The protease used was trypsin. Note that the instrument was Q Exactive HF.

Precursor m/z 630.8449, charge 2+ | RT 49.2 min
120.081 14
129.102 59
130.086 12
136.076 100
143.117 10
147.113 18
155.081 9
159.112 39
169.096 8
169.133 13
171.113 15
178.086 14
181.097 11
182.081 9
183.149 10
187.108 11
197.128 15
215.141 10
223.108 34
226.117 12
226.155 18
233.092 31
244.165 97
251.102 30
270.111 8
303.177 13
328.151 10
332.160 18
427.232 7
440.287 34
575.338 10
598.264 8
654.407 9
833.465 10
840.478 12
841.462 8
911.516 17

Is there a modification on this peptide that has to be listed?
No, none to report.

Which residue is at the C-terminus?
Lysine (K)

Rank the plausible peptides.
YSVAGETLPVPK
Conf.: 99%
Runners-up: none close

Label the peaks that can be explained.
y1-H2O = 129.102, y1-NH3 = 130.086, immonium Y = 136.076, internal VA-CO = 143.117, y1 = 147.113, internal SV-CO = 159.112, internal SV-H2O = 169.096, internal PV-CO = 169.133, internal VA = 171.113, internal SV = 187.108, internal PV = 197.128, internal TL = 215.141, a2 = 223.108, y2-H2O = 226.155, b2-H2O = 233.092, y2 = 244.165, b2 = 251.102, b3-H2O = 332.160, y4 = 440.287, y8 = 840.478, y9 = 911.516

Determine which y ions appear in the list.
y1, y2, y4, y8 and y9.

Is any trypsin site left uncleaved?
Count: 0.